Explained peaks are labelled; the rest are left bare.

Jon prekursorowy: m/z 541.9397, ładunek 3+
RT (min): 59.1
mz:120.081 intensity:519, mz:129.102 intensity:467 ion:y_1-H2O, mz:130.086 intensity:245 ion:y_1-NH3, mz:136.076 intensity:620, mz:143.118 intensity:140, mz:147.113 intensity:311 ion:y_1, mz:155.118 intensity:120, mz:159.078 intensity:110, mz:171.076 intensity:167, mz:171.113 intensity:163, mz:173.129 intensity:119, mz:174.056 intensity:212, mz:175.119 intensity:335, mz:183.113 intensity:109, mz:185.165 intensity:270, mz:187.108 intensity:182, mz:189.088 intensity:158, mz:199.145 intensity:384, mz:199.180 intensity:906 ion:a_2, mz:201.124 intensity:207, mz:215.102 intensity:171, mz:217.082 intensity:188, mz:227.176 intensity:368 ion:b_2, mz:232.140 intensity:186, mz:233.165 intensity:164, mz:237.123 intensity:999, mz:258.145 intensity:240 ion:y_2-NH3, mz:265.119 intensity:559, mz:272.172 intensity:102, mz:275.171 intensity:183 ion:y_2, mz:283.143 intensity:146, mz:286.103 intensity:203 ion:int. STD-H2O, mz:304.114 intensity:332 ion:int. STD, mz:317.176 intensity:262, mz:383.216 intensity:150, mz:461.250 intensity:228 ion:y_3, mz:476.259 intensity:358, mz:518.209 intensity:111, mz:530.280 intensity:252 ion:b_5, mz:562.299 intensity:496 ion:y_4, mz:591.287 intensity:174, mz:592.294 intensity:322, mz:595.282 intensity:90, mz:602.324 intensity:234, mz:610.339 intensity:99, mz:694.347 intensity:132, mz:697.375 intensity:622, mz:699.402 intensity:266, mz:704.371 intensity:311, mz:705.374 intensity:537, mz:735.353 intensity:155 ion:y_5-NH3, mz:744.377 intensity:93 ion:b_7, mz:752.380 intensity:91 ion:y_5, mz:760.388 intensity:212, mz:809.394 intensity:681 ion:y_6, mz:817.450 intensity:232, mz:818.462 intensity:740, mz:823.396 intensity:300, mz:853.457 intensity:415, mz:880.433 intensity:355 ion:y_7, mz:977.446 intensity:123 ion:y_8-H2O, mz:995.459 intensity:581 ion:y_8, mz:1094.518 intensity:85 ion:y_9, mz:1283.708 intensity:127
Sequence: ILSTDVDAGW[Trp->Kynurenin]TWQK, probable, 90%
Mods: oxidation to kynurenine on W10 | Molecular formula: C73H110N18O24 | Precursor error: +2.0 ppm | Intensity explained: 35% | Backbone bonds with an ion: 10 of 13 | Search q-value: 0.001 | Order not fixed by the main ion series: S3-D5

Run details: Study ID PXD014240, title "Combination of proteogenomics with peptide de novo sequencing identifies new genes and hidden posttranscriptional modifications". Organism of origin: Sordaria macrospora. The sample: strain: R19027 (wild type); genotype: wild type; genome: PRJNA391581; material: mycelium; time: 7 days; medium: BMM liquid medium; method: trypsin digestion, pH 8. The digestion used trypsin.